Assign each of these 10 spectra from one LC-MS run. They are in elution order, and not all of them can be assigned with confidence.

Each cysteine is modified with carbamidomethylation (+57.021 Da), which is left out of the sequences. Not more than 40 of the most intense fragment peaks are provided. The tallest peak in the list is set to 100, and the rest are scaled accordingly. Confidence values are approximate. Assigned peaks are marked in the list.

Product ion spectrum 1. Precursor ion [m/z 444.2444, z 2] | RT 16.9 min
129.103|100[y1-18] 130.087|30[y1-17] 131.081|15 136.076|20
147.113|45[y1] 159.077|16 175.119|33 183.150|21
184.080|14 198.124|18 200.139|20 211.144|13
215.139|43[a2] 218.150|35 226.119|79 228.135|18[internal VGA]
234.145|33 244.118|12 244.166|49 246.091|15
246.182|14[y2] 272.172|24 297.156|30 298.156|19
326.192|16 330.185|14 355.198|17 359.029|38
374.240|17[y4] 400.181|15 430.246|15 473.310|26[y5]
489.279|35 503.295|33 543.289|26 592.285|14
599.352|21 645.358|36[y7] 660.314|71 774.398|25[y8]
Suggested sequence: IEGDVGAVK
How sure: strong, 95%
Other candidates: none in contention
Mods: none
Bonds covered: 6 of 8

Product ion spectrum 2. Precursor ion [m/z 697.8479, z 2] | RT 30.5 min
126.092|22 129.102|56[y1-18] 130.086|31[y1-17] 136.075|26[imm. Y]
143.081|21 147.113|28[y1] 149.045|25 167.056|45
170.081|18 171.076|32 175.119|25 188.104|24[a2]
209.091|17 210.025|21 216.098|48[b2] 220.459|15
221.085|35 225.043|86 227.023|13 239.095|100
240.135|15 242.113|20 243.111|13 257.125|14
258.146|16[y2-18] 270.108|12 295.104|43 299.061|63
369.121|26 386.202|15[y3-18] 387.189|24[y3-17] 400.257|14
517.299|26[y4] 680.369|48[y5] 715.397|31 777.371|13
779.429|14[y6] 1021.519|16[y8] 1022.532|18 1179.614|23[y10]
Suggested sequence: NTSANQVYLQEK
How sure: strong, 95%
Other candidates: none in contention
Mods: none
Bonds covered: 6 of 11

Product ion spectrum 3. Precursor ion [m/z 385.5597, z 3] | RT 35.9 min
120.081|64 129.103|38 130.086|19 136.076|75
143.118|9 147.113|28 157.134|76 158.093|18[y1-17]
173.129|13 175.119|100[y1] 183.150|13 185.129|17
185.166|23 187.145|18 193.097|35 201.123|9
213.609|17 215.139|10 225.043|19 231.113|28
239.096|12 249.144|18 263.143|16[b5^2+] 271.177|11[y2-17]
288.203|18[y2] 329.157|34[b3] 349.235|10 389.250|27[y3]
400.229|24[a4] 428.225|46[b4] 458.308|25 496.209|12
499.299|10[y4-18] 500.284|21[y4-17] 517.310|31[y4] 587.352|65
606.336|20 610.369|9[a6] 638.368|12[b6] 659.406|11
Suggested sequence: DGRVPLQTLR
How sure: very strong, 99%
Other candidates: none in contention
Mods: none
Bonds covered: 7 of 9

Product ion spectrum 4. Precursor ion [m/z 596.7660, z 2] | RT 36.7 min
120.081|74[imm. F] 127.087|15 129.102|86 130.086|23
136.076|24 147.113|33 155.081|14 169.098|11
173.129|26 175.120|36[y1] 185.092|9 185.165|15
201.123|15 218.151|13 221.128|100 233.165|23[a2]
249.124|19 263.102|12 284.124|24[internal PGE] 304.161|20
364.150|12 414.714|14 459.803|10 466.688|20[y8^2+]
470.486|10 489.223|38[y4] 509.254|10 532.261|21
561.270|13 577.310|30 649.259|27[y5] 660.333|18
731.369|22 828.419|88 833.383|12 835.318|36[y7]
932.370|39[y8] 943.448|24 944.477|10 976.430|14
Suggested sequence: FLPGECPCGR
How sure: strong, 90%
Other candidates: none in contention
Mods: only the fixed ones
Bonds covered: 5 of 9

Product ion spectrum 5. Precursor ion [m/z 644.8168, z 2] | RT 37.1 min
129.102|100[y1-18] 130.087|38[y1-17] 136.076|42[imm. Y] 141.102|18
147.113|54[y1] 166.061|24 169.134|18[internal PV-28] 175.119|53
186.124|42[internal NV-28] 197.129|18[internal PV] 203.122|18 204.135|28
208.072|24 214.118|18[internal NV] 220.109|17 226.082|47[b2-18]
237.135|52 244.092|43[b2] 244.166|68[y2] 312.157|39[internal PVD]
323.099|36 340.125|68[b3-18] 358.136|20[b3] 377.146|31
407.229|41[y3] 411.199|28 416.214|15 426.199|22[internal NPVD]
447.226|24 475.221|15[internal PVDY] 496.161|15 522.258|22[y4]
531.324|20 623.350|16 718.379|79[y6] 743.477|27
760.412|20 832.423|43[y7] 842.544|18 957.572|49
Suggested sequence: ENNVNPVDYPK
How sure: strong, 90%
Other candidates: none in contention
Mods: none
Bonds covered: 8 of 10

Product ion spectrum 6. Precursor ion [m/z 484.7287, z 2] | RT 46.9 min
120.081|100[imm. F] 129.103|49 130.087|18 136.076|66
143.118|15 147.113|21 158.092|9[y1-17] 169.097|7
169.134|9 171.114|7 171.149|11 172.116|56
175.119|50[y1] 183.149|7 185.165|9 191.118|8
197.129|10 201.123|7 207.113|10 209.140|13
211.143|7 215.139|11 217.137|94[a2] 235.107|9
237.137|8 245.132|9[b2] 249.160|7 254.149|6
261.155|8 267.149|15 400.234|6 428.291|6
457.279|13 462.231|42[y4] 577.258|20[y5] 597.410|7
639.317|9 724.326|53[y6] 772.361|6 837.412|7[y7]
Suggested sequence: MIFDATDR
How sure: strong, 90%
Other candidates: none in contention
Mods: none
Bonds covered: 5 of 7

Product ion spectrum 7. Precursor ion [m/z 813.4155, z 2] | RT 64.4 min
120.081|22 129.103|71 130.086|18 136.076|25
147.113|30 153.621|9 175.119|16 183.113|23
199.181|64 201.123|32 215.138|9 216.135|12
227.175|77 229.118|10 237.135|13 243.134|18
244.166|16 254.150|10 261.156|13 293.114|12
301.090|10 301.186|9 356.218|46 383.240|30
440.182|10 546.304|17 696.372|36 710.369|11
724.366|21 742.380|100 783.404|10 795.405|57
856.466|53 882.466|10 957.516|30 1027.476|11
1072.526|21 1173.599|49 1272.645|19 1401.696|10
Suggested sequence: unassigned

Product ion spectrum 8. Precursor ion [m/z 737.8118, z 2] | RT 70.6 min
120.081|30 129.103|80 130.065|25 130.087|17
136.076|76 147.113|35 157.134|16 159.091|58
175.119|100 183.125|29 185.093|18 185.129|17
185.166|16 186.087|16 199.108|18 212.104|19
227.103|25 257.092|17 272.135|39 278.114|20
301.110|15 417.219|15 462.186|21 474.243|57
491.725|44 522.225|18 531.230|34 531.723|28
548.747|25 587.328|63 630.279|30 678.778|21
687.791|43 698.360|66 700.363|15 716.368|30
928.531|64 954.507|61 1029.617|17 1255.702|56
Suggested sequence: no reliable match

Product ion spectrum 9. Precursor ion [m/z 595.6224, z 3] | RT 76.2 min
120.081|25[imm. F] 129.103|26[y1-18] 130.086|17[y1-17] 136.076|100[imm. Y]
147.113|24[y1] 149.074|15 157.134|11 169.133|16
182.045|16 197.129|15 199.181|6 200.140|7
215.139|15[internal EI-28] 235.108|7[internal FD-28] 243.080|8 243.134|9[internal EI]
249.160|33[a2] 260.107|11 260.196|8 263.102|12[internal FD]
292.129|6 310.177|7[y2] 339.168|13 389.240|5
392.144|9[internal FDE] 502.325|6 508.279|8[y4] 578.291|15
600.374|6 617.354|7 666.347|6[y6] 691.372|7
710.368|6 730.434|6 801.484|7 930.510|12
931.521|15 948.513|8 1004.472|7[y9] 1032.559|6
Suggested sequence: YIFDEISNHGTPTYK
How sure: strong, 90%
Other candidates: none in contention
Mods: none
Bonds covered: 5 of 14

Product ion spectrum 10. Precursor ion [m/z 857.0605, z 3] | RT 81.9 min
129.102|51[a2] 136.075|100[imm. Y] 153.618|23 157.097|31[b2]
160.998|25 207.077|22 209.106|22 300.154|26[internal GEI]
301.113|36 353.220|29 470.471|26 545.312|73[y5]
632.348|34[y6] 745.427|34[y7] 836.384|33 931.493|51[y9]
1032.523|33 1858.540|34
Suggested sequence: VGAQNMHYEESGAYTGEISPGMLK
How sure: strong, 90%
Other candidates: none in contention
Mods: none
Bonds covered: 5 of 23

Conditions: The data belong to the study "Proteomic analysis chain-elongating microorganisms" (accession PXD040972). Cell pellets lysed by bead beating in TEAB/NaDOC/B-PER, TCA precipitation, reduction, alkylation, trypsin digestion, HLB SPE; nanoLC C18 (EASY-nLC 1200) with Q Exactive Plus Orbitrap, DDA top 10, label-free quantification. Experimental condition: organism: Clostridium kluyveri-dominated enrichment culture; material: cell pellet; medium: mineral medium. Proteins were cut into peptides with trypsin. Fragmentation type: HCD.